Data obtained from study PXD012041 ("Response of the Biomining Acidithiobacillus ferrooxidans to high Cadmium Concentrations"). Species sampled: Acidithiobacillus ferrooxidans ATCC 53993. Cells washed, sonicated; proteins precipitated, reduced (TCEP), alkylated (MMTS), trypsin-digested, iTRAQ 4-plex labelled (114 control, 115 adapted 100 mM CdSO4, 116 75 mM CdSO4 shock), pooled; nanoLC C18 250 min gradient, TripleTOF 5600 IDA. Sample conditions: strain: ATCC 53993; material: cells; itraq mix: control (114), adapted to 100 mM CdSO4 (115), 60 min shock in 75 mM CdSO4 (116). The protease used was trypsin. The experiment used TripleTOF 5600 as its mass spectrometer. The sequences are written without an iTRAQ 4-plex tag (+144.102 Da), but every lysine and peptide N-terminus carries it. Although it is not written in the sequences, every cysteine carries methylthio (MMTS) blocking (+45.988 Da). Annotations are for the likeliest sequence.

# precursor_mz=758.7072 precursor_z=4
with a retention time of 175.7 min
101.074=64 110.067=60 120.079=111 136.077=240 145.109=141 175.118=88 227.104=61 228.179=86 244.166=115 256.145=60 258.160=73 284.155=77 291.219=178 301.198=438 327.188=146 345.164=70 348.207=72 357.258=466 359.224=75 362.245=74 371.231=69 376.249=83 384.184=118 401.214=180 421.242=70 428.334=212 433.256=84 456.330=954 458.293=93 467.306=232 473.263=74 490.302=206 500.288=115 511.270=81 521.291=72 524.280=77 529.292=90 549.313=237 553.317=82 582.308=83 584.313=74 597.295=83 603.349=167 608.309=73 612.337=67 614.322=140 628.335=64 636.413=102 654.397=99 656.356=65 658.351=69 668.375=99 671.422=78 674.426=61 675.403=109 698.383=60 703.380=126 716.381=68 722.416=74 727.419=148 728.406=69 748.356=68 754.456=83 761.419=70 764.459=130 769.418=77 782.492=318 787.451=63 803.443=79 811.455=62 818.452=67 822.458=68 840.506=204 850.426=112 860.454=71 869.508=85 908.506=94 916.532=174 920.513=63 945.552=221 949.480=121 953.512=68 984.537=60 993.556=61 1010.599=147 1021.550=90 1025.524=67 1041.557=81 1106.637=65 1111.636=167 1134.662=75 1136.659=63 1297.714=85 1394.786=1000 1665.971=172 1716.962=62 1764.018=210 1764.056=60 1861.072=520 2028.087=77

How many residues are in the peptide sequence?
Residue count: 24.

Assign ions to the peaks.
m/z 175.118: y1
m/z 401.214: y3
m/z 500.288: y4
m/z 614.322: y5
m/z 727.419: y6
m/z 840.506: y7
m/z 1010.599: y9
m/z 1111.636: y10
m/z 1297.714: y11
m/z 1394.786: y12
m/z 1764.018: y14
m/z 1861.072: y15
m/z 357.258: b2
m/z 456.330: b3
m/z 782.492: b6
m/z 945.552: b7
m/z 384.184: y3-NH3
m/z 597.295: y5-NH3
m/z 993.556: y9-NH3
m/z 636.413: b5-H2O
m/z 428.334: a3
m/z 754.456: prec-NH3++++
m/z 227.104: int. PE
m/z 467.306: int. PPK
m/z 668.375: int. PWTGII
m/z 811.455: int. PKPWTG
m/z 136.077: immonium Y
m/z 145.109: intact tag

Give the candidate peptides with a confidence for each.
VLVPTQYILPPKPWTGIIINVPER
Probability correct: 0.99

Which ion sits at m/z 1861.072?
The peak at m/z 1861.072 belongs to y15, i.e. the last 15 residues (PPKPWTGIIINVPER), charge 1+.